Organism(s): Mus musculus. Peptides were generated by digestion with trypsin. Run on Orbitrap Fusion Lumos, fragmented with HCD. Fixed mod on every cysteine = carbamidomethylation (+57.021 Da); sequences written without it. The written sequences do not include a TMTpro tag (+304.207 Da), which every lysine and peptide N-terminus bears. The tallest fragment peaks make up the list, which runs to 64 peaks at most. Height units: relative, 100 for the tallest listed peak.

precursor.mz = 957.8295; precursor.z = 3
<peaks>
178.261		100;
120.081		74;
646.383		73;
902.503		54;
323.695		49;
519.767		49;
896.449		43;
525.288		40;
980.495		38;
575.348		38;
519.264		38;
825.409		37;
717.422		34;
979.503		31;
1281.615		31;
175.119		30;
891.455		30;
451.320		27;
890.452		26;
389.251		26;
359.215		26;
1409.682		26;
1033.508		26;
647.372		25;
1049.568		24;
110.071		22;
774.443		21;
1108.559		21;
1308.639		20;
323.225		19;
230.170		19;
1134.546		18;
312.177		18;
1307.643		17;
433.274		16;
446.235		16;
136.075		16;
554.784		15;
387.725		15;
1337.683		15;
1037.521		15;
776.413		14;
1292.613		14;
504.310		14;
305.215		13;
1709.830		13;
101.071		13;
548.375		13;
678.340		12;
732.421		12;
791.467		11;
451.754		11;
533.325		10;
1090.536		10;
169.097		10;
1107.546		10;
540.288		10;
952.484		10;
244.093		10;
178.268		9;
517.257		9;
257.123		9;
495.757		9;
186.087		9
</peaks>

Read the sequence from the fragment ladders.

The precursor ion at m/z 957.8295 carries charge 3+, so its neutral mass is 2870.467 Da.

In the y series, reading runs from the C-terminus and begins at water plus a proton (19.018):
y1 175.119: +156.101 = R
y3 389.251: +214.132 = a gap that fits L/I + T (order open)
y 678.340: +289.089 = a gap that fits C(+57.02) + E (order open)
y 825.409: +147.069 = F
y 896.449: +71.040 = A
y 1033.508: +137.059 = H
y 1134.546: +101.038 = T
y 1281.615: +147.069 = F
y 1409.682: +128.067 = Q
y 1709.830: +300.148 = a gap of unknown composition
Spacing between the final y ion and MH+: 1161.64 = a gap of unknown composition

b-ion series, N-terminus onward, starting at 1.007 (a proton):
b1 433.274: +432.267 = Q with the terminal +304.21
b2 504.310: +71.036 = A
b3 575.348: +71.038 = A
b4 646.383: +71.035 = A
b5 717.422: +71.039 = A
b6 774.443: +57.021 = G
b7 902.503: +128.060 = Q
b8 1049.568: +147.065 = F

Between the cleavages of b 1049.568 and y 1709.830, by the precursor mass: 113.08 = L/I

Partial sequence: QAAAAGQFL<300.148>QFTHAF<289.089><214.132>R. Leu and Ile weigh the same, so both are written L.

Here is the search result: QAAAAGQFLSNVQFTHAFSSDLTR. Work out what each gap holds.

Gap 300.148 -> SNV (300.143)
Gap 289.089 -> SSD (289.091)
Gap 214.132 -> LT (214.132)
Peptide mass: 2870.464 Da (calculated).

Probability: 0.99
Peak labels:
- immonium F, 120.081
- b4, 646.383
- b7, 902.503
- y8, 896.449
- b3, 575.348
- y7, 825.409
- b5, 717.422
- y11, 1281.615
- y1, 175.119
- y3, 389.251
- y12, 1409.682
- y9, 1033.508
- b8, 1049.568
- immonium H, 110.071
- b6, 774.443
- y10, 1134.546
- b1, 433.274
- b2, 504.310
- tag ion, 305.215
- y15, 1709.830
- immonium Q, 101.071
- y6, 678.340
- y9 2+, 517.257
- int. AGQ, 257.123
- int. GQ, 186.087